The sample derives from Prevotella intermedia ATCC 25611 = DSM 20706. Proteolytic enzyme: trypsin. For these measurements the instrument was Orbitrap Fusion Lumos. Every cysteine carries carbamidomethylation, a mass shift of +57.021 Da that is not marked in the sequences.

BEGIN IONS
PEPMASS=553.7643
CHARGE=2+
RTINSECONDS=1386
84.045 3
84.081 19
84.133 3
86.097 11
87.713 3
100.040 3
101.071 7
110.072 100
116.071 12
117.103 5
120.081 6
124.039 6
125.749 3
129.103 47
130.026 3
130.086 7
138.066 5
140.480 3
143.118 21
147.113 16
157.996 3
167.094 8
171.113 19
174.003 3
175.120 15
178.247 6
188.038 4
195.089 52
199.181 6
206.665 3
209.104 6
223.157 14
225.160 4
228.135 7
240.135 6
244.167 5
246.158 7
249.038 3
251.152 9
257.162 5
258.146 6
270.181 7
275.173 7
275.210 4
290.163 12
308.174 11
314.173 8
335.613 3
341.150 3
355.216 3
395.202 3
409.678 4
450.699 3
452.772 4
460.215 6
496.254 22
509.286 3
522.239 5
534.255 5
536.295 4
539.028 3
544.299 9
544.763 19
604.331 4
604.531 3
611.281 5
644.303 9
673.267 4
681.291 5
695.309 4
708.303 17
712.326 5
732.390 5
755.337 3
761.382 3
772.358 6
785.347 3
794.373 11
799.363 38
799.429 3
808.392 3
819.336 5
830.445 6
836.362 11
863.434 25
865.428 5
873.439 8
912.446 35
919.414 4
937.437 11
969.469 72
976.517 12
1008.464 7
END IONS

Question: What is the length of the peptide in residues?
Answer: It has 10 residues.

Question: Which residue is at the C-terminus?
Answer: R, arginine.

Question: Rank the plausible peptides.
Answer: HGLSTDSSFR - confident, 99%

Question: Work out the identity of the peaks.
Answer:
imm(L/I): 86.097
imm(H): 110.072
imm(F): 120.081
internal GL-CO: 143.118
a2+: 167.094
internal GL: 171.113
y1+: 175.120
b2+: 195.089
internal GLS-H2O: 240.135
internal GLS: 258.146
b3-H2O+: 290.163
b3+: 308.174
b4+: 395.202
b5+: 496.254
precursor-H2O++: 544.763
b6+: 611.281
y6-NH3+: 695.309
y6+: 712.326
b8+: 785.347
y7+: 799.363
y8+: 912.446
y9+: 969.469
Probably mixed in: KIMQSLEQK [z=2] - y1+ 147.113, y2+ 275.173, y5+ 604.331, y6+ 732.390, b7+ 830.445, y7+ 863.434, y8+ 976.517